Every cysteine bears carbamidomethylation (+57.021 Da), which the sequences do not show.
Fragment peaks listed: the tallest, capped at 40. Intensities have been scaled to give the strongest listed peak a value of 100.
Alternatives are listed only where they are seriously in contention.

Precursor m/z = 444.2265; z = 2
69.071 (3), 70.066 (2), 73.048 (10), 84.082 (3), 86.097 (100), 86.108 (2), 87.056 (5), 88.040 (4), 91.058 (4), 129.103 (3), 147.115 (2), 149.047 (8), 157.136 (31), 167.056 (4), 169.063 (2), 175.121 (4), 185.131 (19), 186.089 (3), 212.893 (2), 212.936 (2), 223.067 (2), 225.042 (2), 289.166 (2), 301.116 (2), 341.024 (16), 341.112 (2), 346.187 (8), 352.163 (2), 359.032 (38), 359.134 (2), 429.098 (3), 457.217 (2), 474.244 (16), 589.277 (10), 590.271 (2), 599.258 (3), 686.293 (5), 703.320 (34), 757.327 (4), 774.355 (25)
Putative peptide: IANDQGNR, probability 70%; LANDQGNR, probability 25%
I/L variants: identical fragment masses.
Observed mass: 886.438 Da
Fragment annotation under the best match:
Imm-L/I 86.097
Imm-N 87.056
Imm-D 88.040
a2 157.136
y1 175.121
b2 185.131
int AN 186.089
y2 289.166
int AND 301.116
y3 346.187
y6++ 352.163
y4-NH3 457.217
y4 474.244
y5 589.277
y6-NH3 686.293
y6 703.320
y7-NH3 757.327
y7 774.355

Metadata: Species of origin: Homo sapiens. The sample: strain: HK-2; material: cells. The protease here was trypsin. Fragment spectra were generated by HCD and measured on Q Exactive.